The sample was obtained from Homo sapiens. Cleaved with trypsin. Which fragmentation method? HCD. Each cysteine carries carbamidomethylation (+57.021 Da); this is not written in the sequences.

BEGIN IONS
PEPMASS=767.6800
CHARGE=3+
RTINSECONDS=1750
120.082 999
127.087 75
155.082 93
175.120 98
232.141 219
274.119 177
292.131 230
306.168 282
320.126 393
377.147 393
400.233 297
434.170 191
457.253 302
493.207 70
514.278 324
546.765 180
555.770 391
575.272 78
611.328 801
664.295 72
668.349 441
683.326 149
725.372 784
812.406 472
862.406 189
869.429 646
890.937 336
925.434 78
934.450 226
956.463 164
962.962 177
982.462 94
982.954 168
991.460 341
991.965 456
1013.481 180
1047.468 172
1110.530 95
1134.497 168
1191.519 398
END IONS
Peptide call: (ac)-SGFGGSGGGRGGASGPGSGSGGPGGPAGR (prob. 90%)
Molecular formula: C91H141N35O36; Calculated mass: 2300.0278 Da; Precursor error: -4.2 ppm; Share of listed intensity explained: 68%; Species: Homo sapiens; Residues the ladder does not order: S1-A13, P26-A27
Ions assigned: y1 = 175.120 | y2 = 232.141 | y4 = 400.233 | y5 = 457.253 | y6 = 514.278 | y7 = 611.328 | y7++ = 306.168 | y8 = 668.349 | y9 = 725.372 | y10 = 812.406 | y11 = 869.429 | y12 = 956.463 | y13 = 1013.481 | y14 = 1110.530 | y14++ = 555.770 | b13 = 1047.468 | b14 = 1134.497 | b15 = 1191.519 | y14-H2O++ = 546.765 | y15-H2O++ = 575.272 | b17-H2O++ = 664.295 | int GP-CO = 127.087 | int GP = 155.082 | immonium F = 120.082